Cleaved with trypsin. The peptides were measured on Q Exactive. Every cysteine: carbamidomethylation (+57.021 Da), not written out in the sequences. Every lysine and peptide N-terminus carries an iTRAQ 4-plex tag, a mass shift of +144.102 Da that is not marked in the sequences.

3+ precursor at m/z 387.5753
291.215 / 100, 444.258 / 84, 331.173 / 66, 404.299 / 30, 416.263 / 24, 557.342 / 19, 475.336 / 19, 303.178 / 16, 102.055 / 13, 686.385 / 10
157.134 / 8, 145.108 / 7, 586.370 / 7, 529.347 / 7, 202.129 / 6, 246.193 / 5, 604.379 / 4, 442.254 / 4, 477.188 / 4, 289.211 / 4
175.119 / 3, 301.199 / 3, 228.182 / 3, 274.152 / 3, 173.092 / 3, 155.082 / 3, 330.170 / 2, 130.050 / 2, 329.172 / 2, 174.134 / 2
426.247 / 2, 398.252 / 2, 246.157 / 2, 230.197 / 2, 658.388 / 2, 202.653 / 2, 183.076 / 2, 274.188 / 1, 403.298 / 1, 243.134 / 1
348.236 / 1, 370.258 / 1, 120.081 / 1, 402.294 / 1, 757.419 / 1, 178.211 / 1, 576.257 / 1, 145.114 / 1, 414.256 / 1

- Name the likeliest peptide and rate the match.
  #1 GELLEAIK | 0.99

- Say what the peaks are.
  m/z 291.215: y1
m/z 444.258: b3
m/z 331.173: b2
m/z 404.299: y2
m/z 416.263: a3
m/z 557.342: b4
m/z 475.336: y3
m/z 303.178: a2
m/z 102.055: Imm-E
m/z 686.385: b5
m/z 145.108: tag ion
m/z 586.370: y4-H2O
m/z 529.347: a4
m/z 202.129: b1
m/z 604.379: y4
m/z 174.134: a1
m/z 426.247: b3-H2O
m/z 658.388: a5
m/z 202.653: y2(2+)
m/z 274.188: y1-NH3
m/z 243.134: int(EL)
m/z 757.419: b6

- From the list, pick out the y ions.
  y1, y2, y3 and y4.

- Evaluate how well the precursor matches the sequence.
  The calculated m/z comes out at 387.5758, for an error of -1.3 ppm.

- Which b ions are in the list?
  b1, b2, b3, b4, b5 and b6.

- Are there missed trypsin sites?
  No.